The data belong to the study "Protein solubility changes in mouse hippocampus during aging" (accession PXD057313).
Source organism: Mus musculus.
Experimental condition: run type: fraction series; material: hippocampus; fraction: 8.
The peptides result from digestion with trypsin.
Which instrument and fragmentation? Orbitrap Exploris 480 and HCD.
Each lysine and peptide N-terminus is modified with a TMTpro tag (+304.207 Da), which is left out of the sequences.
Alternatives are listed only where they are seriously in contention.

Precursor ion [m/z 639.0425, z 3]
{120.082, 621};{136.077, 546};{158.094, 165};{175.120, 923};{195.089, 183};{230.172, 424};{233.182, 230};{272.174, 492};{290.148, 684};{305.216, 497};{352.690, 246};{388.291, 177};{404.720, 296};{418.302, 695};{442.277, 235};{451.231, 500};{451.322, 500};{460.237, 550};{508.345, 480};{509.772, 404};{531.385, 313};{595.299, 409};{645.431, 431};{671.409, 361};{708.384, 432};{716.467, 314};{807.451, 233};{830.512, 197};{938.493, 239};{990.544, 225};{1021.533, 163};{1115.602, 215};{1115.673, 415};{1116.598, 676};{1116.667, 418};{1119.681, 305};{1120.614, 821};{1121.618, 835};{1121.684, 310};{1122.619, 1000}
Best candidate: HFDSQVIIYGK - very high
Theoretical neutral mass: 1914.0860 Da
Precursor mass error: +10.2 ppm
Protein: Phosphatidylinositol-3-phosphatase SAC1 (Sacm1l, Q9EP69)
Residues: 291-301
Organism: Mus musculus
Observed mass: 1914.106 Da
Stretches of unproven order: F2-D3, S4-Q5
What each peak is:
{120.082, 621} [F immonium];{136.077, 546} [Y immonium];{158.094, 165} [?];{175.120, 923} [?];{195.089, 183} [?];{230.172, 424} [?];{233.182, 230} [?];{272.174, 492} [?];{290.148, 684} [?];{305.216, 497} [cleaved tag];{352.690, 246} [b3²⁺];{388.291, 177} [?];{404.720, 296} [?];{418.302, 695} [?];{442.277, 235} [b1];{451.231, 500} [b5-H2O²⁺];{451.322, 500} [y1];{460.237, 550} [b5²⁺];{508.345, 480} [y2];{509.772, 404} [b6²⁺];{531.385, 313} [?];{595.299, 409} [?];{645.431, 431} [?];{671.409, 361} [y3];{708.384, 432} [?];{716.467, 314} [?];{807.451, 233} [?];{830.512, 197} [?];{938.493, 239} [?];{990.544, 225} [?];{1021.533, 163} [?];{1115.602, 215} [?];{1115.673, 415} [?];{1116.598, 676} [?];{1116.667, 418} [?];{1119.681, 305} [?];{1120.614, 821} [?];{1121.618, 835} [?];{1121.684, 310} [?];{1122.619, 1000} [?]